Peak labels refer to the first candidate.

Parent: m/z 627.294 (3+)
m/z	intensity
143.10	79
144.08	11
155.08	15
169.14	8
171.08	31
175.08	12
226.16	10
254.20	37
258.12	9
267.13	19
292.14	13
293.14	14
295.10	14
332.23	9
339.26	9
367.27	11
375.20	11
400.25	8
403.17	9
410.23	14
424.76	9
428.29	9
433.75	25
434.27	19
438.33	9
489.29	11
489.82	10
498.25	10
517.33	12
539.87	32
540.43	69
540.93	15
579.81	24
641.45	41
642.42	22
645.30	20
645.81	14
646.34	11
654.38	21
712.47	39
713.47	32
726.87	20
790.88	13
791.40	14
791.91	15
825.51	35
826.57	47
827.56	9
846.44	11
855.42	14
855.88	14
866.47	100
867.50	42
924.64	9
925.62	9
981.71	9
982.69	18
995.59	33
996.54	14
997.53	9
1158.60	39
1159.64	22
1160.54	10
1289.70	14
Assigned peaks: a2 (143.10), b2 (171.08), y1 (175.08), b4-H2O (339.26), a5 (400.25), b5-H2O (410.23), b5 (428.29), y7++ (433.75), y8++ (498.25), y4 (517.33), y9++ (579.81), y10++ (645.30), y5 (654.38), y11++ (726.87), y13++ (790.88), y14-H2O++ (846.44), y14++ (855.88), y7 (866.47), y7 iso1 (867.50), y8 (995.59), y8 iso1 (996.54), y9 (1158.60), y9 iso1 (1159.64), y10 (1289.70)
Possible peptides:
* GLEGAYMYEPDHTQIR, probability 0.99
Bonds covered: 10 of 15
Protein: Radical SAM domain protein (Nmar_0115, A9A154)
Location: 137-152
Taxon: Nitrosopumilus maritimus

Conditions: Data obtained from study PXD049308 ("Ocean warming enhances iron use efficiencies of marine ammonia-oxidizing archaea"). Species: Nitrosopumilus maritimus SCM1. Sample conditions: strain: SCM1; material: whole cells; medium: trace metal clean medium with 1 mM ammonia. Proteins were digested with trypsin. For these measurements the instrument was Orbitrap Fusion. The fragment scans are low resolution (about ±0.5 m/z).